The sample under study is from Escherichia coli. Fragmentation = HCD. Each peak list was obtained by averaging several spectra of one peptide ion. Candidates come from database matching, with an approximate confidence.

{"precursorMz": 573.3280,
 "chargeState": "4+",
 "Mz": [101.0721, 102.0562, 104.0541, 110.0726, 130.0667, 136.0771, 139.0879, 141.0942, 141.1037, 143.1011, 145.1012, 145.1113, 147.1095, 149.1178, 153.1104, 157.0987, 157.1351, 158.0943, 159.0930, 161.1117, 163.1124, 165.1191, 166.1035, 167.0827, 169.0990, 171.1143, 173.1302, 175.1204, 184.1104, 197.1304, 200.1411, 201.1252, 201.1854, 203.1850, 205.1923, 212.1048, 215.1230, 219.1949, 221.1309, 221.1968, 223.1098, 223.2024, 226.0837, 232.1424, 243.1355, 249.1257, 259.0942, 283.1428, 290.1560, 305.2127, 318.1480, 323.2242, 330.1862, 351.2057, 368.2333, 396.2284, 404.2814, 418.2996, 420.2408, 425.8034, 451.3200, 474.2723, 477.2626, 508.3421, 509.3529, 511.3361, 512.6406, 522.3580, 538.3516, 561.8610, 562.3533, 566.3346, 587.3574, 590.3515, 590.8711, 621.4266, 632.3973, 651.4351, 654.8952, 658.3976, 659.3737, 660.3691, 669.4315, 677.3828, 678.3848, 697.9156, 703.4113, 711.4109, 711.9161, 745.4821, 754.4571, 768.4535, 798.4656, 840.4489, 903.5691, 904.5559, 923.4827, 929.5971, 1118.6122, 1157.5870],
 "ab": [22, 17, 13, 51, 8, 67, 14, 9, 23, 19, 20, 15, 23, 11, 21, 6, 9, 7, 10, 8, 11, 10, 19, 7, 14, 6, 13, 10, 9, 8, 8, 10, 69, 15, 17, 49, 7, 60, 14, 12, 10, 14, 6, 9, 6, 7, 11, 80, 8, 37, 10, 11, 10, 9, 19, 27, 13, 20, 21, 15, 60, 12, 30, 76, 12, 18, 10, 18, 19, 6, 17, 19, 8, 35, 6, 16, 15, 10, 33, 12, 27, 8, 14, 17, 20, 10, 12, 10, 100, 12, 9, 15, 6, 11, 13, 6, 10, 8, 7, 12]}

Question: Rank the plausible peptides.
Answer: [iTRAQ8plex]-DGISYTFSIVPNALGK[iTRAQ8plex] 99%

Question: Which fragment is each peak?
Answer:
283.1428,PNA internal
508.3421,y(2)
136.0771,Y immonium
451.3200,y(1)
305.2127,intact tag
590.3515,b(3)
477.2626,b(2)
659.3737,b(4)-H2O
396.2284,PNAL internal
420.2408,b(1)
677.3828,b(4)
562.3533,a(3)
621.4266,y(3)
903.5691,y(6)
1157.5870,b(8)-H2O
509.3529,y(2) M+1
840.4489,b(5)
923.4827,b(6)-H2O
660.3691,b(4)-H2O M+1
798.4656,y(12)-H2O^2+